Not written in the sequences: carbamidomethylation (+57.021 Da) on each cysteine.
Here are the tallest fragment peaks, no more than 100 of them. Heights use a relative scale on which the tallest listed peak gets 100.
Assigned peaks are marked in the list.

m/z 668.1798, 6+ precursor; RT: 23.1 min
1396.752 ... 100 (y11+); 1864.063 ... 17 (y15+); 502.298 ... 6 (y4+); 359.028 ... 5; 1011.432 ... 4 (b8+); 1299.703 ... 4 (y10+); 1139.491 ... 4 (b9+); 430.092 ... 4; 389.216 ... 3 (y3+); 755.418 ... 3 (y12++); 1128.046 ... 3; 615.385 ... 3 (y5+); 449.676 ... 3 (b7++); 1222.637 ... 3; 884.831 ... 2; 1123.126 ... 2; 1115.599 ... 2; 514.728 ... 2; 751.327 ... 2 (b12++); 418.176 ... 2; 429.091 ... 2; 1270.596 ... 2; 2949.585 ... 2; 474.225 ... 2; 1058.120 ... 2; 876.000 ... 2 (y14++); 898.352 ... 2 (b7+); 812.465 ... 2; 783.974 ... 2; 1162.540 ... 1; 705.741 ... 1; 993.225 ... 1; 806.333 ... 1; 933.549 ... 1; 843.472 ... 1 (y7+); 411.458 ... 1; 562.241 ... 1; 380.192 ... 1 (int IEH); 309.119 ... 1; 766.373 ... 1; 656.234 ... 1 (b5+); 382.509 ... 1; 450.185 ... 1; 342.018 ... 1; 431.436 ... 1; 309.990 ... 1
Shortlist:
#1 M[+15.9949]EQNHQNLQSQFFIEHILQILPHRYPMLLVDR (confidence 90%)
Molecular formula: C180H279N51O49S2; Monoisotopic mass: 4003.0349 Da; Explained intensity: 74%; Bonds covered: 14 of 31; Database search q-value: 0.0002; Protein: 3-hydroxyacyl-[acyl-carrier-protein] dehydratase FabZ (fabZ, A0A0J8JTU1); Location: 1-32; Species: Helicobacter pylori

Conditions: Experimental condition: organism: Helicobacter pylori. The peptides result from digestion with trypsin.